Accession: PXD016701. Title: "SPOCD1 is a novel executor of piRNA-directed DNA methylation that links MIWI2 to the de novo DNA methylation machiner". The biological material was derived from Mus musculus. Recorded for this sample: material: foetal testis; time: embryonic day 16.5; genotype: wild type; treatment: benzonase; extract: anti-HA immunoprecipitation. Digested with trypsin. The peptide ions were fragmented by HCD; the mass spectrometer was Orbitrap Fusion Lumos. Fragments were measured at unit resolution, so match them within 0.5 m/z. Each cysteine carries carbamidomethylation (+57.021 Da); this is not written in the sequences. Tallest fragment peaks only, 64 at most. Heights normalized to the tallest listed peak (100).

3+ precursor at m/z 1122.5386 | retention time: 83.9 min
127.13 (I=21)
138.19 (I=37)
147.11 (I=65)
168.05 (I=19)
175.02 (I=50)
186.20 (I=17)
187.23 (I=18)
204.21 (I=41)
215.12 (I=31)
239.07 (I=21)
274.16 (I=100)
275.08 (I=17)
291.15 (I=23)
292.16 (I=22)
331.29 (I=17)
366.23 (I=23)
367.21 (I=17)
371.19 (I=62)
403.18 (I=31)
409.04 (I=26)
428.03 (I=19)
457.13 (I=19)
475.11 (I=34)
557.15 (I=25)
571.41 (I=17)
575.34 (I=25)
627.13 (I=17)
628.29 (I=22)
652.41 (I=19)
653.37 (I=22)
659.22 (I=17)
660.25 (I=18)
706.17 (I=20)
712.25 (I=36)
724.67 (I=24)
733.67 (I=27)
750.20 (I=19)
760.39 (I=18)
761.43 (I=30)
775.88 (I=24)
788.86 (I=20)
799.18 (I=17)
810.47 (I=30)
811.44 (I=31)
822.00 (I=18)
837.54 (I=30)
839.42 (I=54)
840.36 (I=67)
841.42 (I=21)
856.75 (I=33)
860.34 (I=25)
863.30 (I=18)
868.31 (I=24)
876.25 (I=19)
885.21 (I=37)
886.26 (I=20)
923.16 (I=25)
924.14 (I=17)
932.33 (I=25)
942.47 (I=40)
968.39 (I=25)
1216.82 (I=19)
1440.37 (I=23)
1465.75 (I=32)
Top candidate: LTSQGGPFSSQASGHSGSLLPEEAAEPQQDPVR isolated at M+1 (25%) or something unlisted (75%)
Peak labels:
127.13 (I=21) (?)
138.19 (I=37) (?)
147.11 (I=65) (?)
168.05 (I=19) (?)
175.02 (I=50) (y_1)
186.20 (I=17) (y_3²⁺)
187.23 (I=18) (?)
204.21 (I=41) (?)
215.12 (I=31) (b_2)
239.07 (I=21) (?)
274.16 (I=100) (y_2)
275.08 (I=17) (?)
291.15 (I=23) (?)
292.16 (I=22) (?)
331.29 (I=17) (?)
366.23 (I=23) (?)
367.21 (I=17) (?)
371.19 (I=62) (y_3)
403.18 (I=31) (?)
409.04 (I=26) (?)
428.03 (I=19) (?)
457.13 (I=19) (?)
475.11 (I=34) (?)
557.15 (I=25) (?)
571.41 (I=17) (?)
575.34 (I=25) (?)
627.13 (I=17) (?)
628.29 (I=22) (?)
652.41 (I=19) (?)
653.37 (I=22) (b_14²⁺)
659.22 (I=17) (?)
660.25 (I=18) (?)
706.17 (I=20) (?)
712.25 (I=36) (?)
724.67 (I=24) (?)
733.67 (I=27) (?)
750.20 (I=19) (?)
760.39 (I=18) (a_8)
761.43 (I=30) (?)
775.88 (I=24) (?)
788.86 (I=20) (?)
799.18 (I=17) (?)
810.47 (I=30) (?)
811.44 (I=31) (?)
822.00 (I=18) (?)
837.54 (I=30) (b_18²⁺)
839.42 (I=54) (y_7)
840.36 (I=67) (?)
841.42 (I=21) (?)
856.75 (I=33) (?)
860.34 (I=25) (?)
863.30 (I=18) (?)
868.31 (I=24) (?)
876.25 (I=19) (?)
885.21 (I=37) (?)
886.26 (I=20) (?)
923.16 (I=25) (?)
924.14 (I=17) (?)
932.33 (I=25) (?)
942.47 (I=40) (?)
968.39 (I=25) (y_8)
1216.82 (I=19) (?)
1440.37 (I=23) (b_29²⁺)
1465.75 (I=32) (y_13)